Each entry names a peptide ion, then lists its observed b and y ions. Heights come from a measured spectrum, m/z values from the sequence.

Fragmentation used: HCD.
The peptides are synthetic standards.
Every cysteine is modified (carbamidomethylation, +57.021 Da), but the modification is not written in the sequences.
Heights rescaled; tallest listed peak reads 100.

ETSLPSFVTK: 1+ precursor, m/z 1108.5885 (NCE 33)
147.11 <3.3%> <y_1>
231.10 <3.3%> <b_2>
248.16 <10.1%> <y_2>
318.13 <13.7%> <b_3>
347.23 <10.1%> <y_3>
494.30 <13.9%> <y_4>
528.27 <1.8%> <b_5>
581.33 <3.8%> <y_5>
678.38 <100.0%> <y_6>
762.37 <3.3%> <b_7>
791.47 <7.4%> <y_7>
861.44 <2.8%> <b_8>
878.50 <4.8%> <y_8>

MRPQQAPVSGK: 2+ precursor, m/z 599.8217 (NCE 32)
147.11 <26.8%> <y_1>
204.13 <50.4%> <y_2>
288.15 <29.7%> <b_2>
291.17 <100.0%> <y_3>
321.16 <8.3%> <b_5²⁺>
356.68 <29.8%> <b_6²⁺>
390.23 <4.8%> <y_4>
405.21 <25.2%> <b_7²⁺>
454.74 <4.1%> <b_8²⁺>
456.25 <12.1%> <y_9²⁺>
487.29 <46.1%> <y_5>
498.26 <3.1%> <b_9²⁺>
513.26 <6.5%> <b_4>
534.30 <2.9%> <y_10²⁺>
558.32 <13.0%> <y_6>
641.32 <18.6%> <b_5>
686.38 <3.6%> <y_7>
712.36 <72.3%> <b_6>
809.41 <2.5%> <b_7>
908.48 <62.8%> <b_8>
911.49 <33.8%> <y_9>
995.51 <28.3%> <b_9>
1052.53 <24.2%> <b_10>

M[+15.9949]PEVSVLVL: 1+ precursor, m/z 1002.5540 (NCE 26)
473.21 <63.8%> <b_4>
560.24 <29.3%> <b_5>
659.31 <36.7%> <b_6>
772.39 <100.0%> <b_7>
871.46 <69.5%> <b_8>

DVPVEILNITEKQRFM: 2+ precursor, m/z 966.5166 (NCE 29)
150.06 <0.2%> <y_1>
215.10 <2.0%> <b_2>
297.13 <0.3%> <y_2>
312.16 <5.0%> <b_3>
411.22 <1.5%> <b_4>
453.23 <4.5%> <y_3>
540.27 <7.8%> <b_5>
581.29 <5.4%> <y_4>
583.80 <0.5%> <y_9²⁺>
640.34 <1.8%> <y_10²⁺>
653.35 <7.0%> <b_6>
696.89 <4.1%> <y_11²⁺>
709.38 <6.8%> <y_5>
761.41 <7.4%> <y_12²⁺>
766.43 <2.8%> <b_7>
810.94 <1.2%> <y_13²⁺>
818.46 <4.1%> <b_14²⁺>
838.42 <4.1%> <y_6>
859.47 <100.0%> <y_14²⁺>
880.48 <1.7%> <b_8>
891.99 <3.8%> <b_15²⁺>
909.00 <8.4%> <y_15²⁺>
939.47 <13.3%> <y_7>
993.56 <2.8%> <b_9>
1052.56 <4.6%> <y_8>
1094.61 <0.4%> <b_10>
1166.60 <11.5%> <y_9>
1223.65 <0.2%> <b_11>
1279.68 <8.2%> <y_10>
1392.77 <1.4%> <y_11>